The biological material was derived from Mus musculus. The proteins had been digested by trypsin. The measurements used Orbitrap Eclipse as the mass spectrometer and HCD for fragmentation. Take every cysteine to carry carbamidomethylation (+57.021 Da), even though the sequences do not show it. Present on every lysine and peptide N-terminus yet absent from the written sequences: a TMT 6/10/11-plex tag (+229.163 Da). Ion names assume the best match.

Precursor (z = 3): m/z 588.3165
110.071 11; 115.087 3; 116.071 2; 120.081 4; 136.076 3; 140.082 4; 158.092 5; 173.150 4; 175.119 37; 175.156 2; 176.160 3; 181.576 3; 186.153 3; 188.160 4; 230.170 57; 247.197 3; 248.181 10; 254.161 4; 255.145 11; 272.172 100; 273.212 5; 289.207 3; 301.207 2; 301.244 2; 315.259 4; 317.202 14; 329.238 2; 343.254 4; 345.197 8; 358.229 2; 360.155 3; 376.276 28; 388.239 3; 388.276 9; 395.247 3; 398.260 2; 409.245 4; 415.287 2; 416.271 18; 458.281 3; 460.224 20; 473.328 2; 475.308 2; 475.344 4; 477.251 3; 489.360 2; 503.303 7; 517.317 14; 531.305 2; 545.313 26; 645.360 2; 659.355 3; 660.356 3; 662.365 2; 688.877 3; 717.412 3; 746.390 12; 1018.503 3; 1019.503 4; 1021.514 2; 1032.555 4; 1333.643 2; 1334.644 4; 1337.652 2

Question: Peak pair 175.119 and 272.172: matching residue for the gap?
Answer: Observed 97.053, residue mass 97.053, matched to proline (P).

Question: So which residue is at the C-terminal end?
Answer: Residue: arginine (R).

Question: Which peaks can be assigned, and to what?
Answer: 272.172 y2, 230.170 cleaved tag, 175.119 y1, 460.224 b2, 317.202 a1, 746.390 b9++, 255.145 y2-NH3, 345.197 b1, 158.092 y1-NH3, 254.161 y2-H2O, 409.245 b3++, 120.081 Imm-F, 360.155 int PFD, 717.412 int DKPF, 688.877 b8++, 531.305 b5++, 645.360 b7++

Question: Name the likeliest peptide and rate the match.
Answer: DDKPFDLSDPR
Reliability: near certain, 99%
Competing matches: nothing close